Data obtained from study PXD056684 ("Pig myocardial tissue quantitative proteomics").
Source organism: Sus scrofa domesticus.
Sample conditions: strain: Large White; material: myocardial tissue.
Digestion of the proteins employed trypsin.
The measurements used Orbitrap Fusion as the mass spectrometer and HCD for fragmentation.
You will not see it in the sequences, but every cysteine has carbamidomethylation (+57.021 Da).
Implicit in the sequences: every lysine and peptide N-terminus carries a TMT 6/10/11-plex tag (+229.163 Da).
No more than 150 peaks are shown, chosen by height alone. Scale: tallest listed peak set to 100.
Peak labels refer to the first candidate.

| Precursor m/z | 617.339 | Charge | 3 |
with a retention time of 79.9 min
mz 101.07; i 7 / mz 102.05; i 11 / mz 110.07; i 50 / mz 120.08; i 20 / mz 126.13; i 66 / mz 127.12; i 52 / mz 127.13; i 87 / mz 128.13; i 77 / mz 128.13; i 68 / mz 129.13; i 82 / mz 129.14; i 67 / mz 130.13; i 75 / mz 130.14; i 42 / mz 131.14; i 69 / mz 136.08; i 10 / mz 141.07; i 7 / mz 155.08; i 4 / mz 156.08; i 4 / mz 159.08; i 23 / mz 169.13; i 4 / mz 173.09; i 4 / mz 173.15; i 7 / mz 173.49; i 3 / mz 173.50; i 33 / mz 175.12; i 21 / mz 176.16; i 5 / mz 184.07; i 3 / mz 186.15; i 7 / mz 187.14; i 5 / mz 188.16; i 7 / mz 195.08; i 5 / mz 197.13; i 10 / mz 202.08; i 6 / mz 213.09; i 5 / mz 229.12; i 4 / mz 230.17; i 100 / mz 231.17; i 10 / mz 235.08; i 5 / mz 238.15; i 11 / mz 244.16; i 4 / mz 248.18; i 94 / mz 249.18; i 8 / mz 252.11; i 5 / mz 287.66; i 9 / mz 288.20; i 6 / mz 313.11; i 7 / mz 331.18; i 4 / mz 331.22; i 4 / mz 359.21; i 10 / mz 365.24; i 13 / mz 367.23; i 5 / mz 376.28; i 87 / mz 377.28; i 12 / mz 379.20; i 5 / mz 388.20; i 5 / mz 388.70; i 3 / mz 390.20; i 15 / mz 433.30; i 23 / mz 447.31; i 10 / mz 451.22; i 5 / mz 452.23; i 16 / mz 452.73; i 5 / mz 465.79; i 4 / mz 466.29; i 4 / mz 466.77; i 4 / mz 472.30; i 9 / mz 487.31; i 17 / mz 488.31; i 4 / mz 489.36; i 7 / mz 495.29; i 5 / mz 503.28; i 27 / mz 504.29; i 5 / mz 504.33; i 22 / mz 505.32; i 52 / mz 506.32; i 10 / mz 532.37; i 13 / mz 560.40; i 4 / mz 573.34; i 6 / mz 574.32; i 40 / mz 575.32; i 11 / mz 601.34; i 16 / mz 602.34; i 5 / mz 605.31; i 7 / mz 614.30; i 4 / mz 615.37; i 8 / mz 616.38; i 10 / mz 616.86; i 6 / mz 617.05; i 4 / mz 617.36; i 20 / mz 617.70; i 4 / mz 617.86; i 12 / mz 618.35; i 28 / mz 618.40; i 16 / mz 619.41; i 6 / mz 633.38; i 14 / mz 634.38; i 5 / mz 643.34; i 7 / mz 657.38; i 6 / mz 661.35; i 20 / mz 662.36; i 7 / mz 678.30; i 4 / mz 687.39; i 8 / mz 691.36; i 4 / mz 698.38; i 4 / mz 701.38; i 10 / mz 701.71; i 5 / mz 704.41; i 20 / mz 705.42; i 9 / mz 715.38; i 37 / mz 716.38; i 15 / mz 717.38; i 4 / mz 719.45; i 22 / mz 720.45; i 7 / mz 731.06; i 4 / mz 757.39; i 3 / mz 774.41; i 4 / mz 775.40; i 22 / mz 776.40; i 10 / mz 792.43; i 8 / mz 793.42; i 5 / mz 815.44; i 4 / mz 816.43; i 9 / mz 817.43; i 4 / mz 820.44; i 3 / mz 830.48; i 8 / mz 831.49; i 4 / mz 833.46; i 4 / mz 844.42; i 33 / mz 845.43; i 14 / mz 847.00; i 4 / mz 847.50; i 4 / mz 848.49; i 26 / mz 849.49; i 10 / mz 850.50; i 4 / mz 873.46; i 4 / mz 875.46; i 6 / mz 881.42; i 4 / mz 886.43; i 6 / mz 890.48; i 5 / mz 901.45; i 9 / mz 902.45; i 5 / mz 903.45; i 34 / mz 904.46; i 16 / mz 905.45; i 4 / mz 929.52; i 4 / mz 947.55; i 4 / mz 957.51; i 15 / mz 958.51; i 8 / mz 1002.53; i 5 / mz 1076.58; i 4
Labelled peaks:
  101.07 Q immonium
  102.05 E immonium
  126.13 reporter ion
  127.12 reporter ion
  127.13 reporter ion
  128.13 reporter ion
  128.13 reporter ion
  129.13 reporter ion
  129.14 reporter ion
  130.13 reporter ion
  130.14 reporter ion
  131.14 reporter ion
  230.17 whole tag
  231.17 whole tag M+1
  244.16 y2-H2O²⁺
  376.28 y1
  377.28 y1 M+1
  390.20 b1
  487.31 y2-H2O
  488.31 y2-H2O M+1
  503.28 b2
  504.29 b2 M+1
  505.32 y2
  506.32 y2 M+1
  574.32 b3
  575.32 b3 M+1
  643.34 b4-H2O
  661.35 b4
  662.36 b4 M+1
  719.45 y4
  720.45 y4 M+1
  757.39 b5-H2O
  775.40 b5
  776.40 b5 M+1
  830.48 y5-H2O
  831.49 y5-H2O M+1
  848.49 y5
  849.49 y5 M+1
  850.50 y5 M+2
  875.46 a6
  886.43 b6-NH3
  903.45 b6
  904.46 b6 M+1
  905.45 b6 M+2
  947.55 y6
  1002.53 b7
Best candidate: CIASNQVETLEK
Match confidence: 99%
Modified residues: only the fixed ones; Calculated mass: 1849.0021 Da; Bonds covered: 10 of 11; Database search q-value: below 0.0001; Order not shown by the fragments: T9-L10